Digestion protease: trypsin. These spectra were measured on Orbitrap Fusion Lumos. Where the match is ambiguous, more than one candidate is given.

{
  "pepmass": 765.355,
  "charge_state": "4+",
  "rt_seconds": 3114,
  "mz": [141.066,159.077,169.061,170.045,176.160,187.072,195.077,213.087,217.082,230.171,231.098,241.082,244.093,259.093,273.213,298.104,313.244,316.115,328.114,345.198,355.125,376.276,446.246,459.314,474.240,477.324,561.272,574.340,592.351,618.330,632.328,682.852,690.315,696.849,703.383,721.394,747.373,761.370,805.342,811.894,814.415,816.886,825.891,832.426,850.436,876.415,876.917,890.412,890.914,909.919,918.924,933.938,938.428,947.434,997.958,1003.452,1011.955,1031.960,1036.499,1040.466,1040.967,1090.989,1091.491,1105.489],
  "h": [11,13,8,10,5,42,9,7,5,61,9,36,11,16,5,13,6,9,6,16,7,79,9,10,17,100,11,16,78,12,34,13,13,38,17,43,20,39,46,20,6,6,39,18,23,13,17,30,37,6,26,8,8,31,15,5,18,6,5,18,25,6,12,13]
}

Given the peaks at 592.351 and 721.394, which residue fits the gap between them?
The two peaks differ by 129.043; this matches glutamate (E), residue mass 129.043.

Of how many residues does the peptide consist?
It contains 21 residues.

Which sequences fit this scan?
(tmt)-DESEDTK(tmt)EEEEGGEGEEEDTK(tmt) (99%)

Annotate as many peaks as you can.
* 477.32 = y2
* 376.28 = y1
* 592.35 = y3
* 230.17 = cleaved tag
* 805.34 = b5
* 721.39 = y4
* 187.07 = int(EG)
* 761.37 = b9 2+
* 825.89 = b10 2+
* 696.85 = b8 2+
* 890.91 = b11 2+ isotope
* 241.08 = int(EE-H2O)
* 632.33 = b7 2+
* 947.43 = b13 2+
* 890.41 = b11 2+
* 918.92 = b12 2+
* 1040.97 = b15 2+ isotope
* 850.44 = y5
* 832.43 = y5-H2O
* 1011.96 = b14 2+
* 1040.47 = b15 2+
* 474.24 = b2
* 703.38 = y4-H2O
* 345.20 = b1
* 574.34 = y3-H2O
* 259.09 = int(EE)
* 690.32 = b4
* 159.08 = int(EG-CO)
* 298.10 = int(EEG-H2O)
* 244.09 = int(EGG)
* 561.27 = b3
* 459.31 = y2-H2O
* 316.12 = int(EEG)
* 231.10 = int(EE-CO)
* 446.25 = a2
* 169.06 = int(EG-H2O)
* 938.43 = b13-H2O 2+
* 816.89 = b10-H2O 2+
* 1031.96 = b15-NH3 2+
* 909.92 = b12-H2O 2+
* 1036.50 = y7
* 217.08 = int(ES)
* 1003.45 = b14-NH3 2+

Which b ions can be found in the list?
b1, b2, b3, b4, b5, b7, b8, b9, b10, b11, b12, b13, b14 and b15.